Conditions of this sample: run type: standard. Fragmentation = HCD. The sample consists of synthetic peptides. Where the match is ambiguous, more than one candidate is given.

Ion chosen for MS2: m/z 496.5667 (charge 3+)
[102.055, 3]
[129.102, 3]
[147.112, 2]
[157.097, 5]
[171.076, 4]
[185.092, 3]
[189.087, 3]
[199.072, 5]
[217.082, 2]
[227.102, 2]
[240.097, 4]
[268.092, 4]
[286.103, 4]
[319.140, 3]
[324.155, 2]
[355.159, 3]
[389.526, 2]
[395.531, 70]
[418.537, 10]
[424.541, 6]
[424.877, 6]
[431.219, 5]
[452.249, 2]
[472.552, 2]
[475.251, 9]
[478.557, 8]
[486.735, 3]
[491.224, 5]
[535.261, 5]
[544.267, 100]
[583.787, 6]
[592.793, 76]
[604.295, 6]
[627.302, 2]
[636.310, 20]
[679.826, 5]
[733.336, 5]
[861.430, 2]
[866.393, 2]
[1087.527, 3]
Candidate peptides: {"ESSPPEKEEAQEK": 0.99}
Chemical formula: C61H98N16O27
Theoretical neutral mass: 1486.6787 Da
Error: -0.3 ppm
Neutral mass: 1486.678 Da
Peak annotations:
ion	m/z
y9++	544.27
y10++	592.79
y10+++	395.53
y11++	636.31
y4	475.25
y5	604.30
y11+++ iso1	424.88
y11+++	424.54
y10-H2O++	583.79
y7++	431.22
b2-H2O	199.07
y9-H2O++	535.26
y6	733.34
int SP-CO	157.10
y12++	679.83
b3-H2O	286.10
int SP	185.09
y1-H2O	129.10
a1	102.06
y9	1087.53
a2	189.09
y8-H2O++	486.74
y7	861.43
b8-H2O	866.39
int PPE	324.16
y1	147.11
int PE	227.10
y11-H2O++	627.30
b2	217.08
int PPEK	452.25